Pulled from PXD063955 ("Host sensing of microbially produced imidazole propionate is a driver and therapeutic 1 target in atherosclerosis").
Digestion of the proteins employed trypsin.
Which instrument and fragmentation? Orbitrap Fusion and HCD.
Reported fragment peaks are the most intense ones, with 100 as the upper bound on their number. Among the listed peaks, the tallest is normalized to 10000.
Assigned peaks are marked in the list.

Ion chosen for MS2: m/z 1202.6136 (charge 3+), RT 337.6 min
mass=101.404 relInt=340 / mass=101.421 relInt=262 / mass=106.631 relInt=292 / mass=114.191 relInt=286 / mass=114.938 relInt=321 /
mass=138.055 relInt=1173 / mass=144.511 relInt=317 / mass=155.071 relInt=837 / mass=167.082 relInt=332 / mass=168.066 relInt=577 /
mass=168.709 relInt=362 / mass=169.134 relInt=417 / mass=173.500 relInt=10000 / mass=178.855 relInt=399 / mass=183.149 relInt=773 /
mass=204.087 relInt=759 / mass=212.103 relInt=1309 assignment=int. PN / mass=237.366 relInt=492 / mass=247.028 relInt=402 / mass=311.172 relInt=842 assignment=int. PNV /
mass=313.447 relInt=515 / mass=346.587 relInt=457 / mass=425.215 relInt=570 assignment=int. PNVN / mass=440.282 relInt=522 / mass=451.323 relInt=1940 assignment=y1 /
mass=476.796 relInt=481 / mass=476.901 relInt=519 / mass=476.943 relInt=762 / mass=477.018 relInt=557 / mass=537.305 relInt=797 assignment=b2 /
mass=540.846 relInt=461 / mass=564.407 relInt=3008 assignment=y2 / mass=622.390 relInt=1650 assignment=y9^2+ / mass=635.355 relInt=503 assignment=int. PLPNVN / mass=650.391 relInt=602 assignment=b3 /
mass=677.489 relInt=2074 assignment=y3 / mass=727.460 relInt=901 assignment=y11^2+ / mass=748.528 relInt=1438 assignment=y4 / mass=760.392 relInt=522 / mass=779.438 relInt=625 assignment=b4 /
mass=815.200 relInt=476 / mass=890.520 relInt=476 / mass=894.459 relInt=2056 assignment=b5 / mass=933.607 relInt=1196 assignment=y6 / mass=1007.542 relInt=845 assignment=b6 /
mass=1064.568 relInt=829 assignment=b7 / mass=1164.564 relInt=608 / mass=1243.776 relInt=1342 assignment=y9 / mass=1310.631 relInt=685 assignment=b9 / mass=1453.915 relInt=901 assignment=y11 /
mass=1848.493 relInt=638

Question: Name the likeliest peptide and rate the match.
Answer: [TMTpro]-TMLEDLGMDDEGDDDPVPLPNVNAAILK[TMTpro] [almost certain]

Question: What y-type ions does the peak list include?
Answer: y1, y2, y3, y4, y6, y9 and y11.

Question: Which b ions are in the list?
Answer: b2, b3, b4, b5, b6, b7 and b9.

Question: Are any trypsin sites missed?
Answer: No missed cleavages.

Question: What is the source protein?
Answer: S-phase kinase-associated protein 1 (Skp1, Q9WTX5), residues 29 to 56.